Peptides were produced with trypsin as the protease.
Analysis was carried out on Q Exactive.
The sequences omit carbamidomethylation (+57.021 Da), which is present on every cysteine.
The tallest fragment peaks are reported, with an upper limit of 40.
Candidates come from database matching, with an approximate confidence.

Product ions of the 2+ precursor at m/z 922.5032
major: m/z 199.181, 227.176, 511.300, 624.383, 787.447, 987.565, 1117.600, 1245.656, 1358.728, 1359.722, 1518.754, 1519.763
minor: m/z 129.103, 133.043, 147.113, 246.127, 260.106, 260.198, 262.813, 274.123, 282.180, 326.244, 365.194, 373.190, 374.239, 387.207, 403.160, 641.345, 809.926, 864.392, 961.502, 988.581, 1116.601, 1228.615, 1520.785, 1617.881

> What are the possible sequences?
- LLVCLEESIYIHNIK - confident, 99%

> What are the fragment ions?
129.103 is y1-H2O; 133.043 is immonium C(cam); 147.113 is y1; 199.181 is a2; 227.176 is b2; 246.127 is int. CL-CO; 260.106 is int. VC; 260.198 is y2; 274.123 is int. CL; 326.244 is b3; 365.194 is int. IHN; 373.190 is int. LVC; 374.239 is y3; 403.160 is int. CLE; 511.300 is y4; 624.383 is y5; 787.447 is y6; 987.565 is y8; 988.581 is y8 isotope; 1116.601 is y9; 1228.615 is y10-NH3; 1245.656 is y10; 1358.728 is y11; 1359.722 is y11 isotope; 1518.754 is y12; 1519.763 is y12 isotope; 1520.785 is y12 2nd isotope